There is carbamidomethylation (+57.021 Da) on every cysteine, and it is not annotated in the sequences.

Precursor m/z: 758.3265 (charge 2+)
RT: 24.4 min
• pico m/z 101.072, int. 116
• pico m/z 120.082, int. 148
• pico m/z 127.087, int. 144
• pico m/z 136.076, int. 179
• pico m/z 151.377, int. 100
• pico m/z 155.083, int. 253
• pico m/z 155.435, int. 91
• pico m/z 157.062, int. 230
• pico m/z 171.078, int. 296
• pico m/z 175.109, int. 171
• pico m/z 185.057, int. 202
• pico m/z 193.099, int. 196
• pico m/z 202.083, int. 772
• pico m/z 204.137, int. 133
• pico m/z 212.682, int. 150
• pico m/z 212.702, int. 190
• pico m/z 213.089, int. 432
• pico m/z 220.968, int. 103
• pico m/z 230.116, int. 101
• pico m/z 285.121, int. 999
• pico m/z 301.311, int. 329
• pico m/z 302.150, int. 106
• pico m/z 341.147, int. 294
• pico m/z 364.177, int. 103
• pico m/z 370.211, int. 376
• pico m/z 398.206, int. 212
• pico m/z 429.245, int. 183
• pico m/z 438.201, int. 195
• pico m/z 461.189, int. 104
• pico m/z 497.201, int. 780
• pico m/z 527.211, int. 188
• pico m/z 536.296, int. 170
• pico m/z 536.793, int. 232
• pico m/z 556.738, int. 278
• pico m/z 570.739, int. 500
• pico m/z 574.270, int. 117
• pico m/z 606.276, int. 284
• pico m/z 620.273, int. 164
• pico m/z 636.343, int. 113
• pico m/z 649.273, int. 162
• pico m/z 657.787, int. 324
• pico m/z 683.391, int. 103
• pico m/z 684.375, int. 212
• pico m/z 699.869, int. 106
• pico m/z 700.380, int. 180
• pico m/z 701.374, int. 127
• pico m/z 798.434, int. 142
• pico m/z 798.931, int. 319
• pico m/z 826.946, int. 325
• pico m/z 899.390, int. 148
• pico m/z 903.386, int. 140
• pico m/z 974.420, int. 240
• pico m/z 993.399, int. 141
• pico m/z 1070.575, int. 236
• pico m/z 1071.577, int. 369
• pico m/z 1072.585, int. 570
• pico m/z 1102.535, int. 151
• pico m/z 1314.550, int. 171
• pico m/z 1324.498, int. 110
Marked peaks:
  175.109 y2 +VG
  574.270 y5 +HDF
  903.386 y8 +DVD
  974.420 y9 +A
  1314.550 y12 +PDQ
  657.787 y12^2+
  202.083 b2 +SN
  649.273 y12-NH3^2+
  185.057 b2-NH3
  1324.498 b12-NH3
  101.072 imm Q
  120.082 imm F
Suggested sequence: SNPDQADVDHDFVG (confidence 80%)
Observed mass: 1514.638 Da

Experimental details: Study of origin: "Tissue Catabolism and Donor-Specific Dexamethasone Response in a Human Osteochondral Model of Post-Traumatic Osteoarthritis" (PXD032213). Sample species: Homo sapiens. Conditions of this sample: material: explant culture medium; clinical group: normal (Collins grade 0-1); treatment: no treatment; time: pooled medium days 3-21; medium: low-glucose phenol red-free DMEM. Proteins were subjected to digestion with trypsin. Instrument: Q Exactive HF-X (fragmentation by HCD).